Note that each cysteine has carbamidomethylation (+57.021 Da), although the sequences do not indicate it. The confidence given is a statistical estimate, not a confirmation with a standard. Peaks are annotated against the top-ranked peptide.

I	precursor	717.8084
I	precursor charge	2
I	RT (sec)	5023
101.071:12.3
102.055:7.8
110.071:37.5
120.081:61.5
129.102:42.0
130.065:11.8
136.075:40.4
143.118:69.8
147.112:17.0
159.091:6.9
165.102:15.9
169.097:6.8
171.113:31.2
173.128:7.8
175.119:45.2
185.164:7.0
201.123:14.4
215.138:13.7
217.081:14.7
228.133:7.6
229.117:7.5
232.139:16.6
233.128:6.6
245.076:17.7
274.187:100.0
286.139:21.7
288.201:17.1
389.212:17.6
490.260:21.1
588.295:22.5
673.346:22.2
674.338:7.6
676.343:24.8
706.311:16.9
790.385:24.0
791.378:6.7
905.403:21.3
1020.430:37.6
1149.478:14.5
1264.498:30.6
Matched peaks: y1 175.119, y2 274.187, y3 389.212, y4 490.260, y5 676.343, y6 790.385, y7 905.403, y8 1020.430, y9 1149.478, y10 1264.498, b2 171.113, b3 286.139, a2 143.118, internal LD-CO 201.123, internal TD 217.081, internal LD 229.117, internal DE 245.076, Imm-E 102.055, Imm-W 159.091
Putative peptide: GLDEDDNWTDVR (confidence 99%)
Mods: none; Molecular formula: C59H87N17O25; Monoisotopic mass: 1433.6059 Da; Share of listed intensity explained: 57%; Cleavages seen: 10 of 11; From protein: BAIAP3 (MEDL_2765, A0A8S3PVJ2); Protein positions: 382-393; Measured neutral mass: 1433.602 Da

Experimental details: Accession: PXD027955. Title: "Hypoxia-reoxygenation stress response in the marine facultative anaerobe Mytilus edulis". Sample source (organism): Mytilus edulis. Peptides were produced with trypsin as the protease. Instrument: Q Exactive.